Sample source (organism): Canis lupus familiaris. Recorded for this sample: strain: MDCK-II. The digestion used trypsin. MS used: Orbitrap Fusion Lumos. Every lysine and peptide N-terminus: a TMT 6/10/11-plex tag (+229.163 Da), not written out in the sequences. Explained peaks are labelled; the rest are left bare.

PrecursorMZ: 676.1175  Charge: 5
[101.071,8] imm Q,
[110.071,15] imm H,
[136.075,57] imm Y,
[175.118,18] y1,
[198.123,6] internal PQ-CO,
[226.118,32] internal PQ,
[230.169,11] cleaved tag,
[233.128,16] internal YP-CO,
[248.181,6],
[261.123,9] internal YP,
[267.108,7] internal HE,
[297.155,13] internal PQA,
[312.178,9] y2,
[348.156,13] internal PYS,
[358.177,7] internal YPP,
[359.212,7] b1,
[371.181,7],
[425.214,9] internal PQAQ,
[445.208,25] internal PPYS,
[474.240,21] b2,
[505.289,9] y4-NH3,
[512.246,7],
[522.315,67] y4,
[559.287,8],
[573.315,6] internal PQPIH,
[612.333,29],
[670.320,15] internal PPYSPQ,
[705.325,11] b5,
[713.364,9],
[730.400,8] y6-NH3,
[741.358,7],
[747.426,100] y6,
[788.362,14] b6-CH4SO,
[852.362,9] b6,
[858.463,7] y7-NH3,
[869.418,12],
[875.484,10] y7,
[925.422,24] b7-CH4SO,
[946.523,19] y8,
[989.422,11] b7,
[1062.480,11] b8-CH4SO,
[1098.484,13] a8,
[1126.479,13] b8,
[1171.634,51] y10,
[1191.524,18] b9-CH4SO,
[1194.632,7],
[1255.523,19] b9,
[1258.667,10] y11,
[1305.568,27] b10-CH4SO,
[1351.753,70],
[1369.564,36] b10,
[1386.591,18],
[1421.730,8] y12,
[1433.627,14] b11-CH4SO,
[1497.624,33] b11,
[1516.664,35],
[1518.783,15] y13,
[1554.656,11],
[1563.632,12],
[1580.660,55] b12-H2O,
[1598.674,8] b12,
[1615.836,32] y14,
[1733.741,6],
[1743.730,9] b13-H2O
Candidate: EDSSGM[Oxidation]HHENQTYPPYSPQAQPQPIHR
Confidence: near certain, 99%
Elemental formula: C142[13C]4H215N42[15N]O48S | Matched intensity: 80% | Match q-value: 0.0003 | Source protein: Tight junction protein 1 (TJP1, O97758) | Protein positions: 882-908 | Neutral mass: 3375.551 Da | Order not shown by the fragments: S3-G5, P18-Q19, P22-Q23, P24-I25